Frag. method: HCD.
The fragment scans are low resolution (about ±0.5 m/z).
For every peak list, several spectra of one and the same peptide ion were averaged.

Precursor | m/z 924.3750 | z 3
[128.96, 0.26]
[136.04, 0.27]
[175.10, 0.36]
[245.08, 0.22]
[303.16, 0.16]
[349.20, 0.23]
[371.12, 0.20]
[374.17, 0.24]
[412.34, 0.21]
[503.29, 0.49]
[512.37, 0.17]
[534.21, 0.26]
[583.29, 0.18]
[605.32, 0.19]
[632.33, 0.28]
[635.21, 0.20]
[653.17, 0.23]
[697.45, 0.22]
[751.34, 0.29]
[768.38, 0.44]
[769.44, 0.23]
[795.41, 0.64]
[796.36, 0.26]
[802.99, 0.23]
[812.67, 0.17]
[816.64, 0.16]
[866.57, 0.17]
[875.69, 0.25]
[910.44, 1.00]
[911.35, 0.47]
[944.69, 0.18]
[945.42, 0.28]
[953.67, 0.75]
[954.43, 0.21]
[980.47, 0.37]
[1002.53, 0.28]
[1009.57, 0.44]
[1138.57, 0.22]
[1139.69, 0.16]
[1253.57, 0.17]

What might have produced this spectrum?
GKNAYYAPGEQS[Phospho]GDDEVDYEEAQR
Confidence: high

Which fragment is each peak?
| m/z | ion |
|---|---|
| 175.10 | y1 |
| 303.16 | y2 |
| 374.17 | y3 |
| 503.29 | y4 |
| 632.33 | y5 |
| 795.41 | y6 |
| 910.44 | y7 |
| 1009.57 | y8 |
| 1138.57 | y9 |
| 1253.57 | y10 |
| 1002.53 | y17^2 |
| 371.12 | b4 |
| 534.21 | b5 |
| 697.45 | b6 |
| 349.20 | b6^2 |
| 768.38 | b7 |
| 953.67 | y17-H3PO4^2 or y16^2 |
| 136.04 | imm. Y |
| 769.44 | b7+i |
| 796.36 | y6+i |
| 911.35 | y7+i |
| 1139.69 | y9+i |

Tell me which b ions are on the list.
b4, b5, b6 and b7.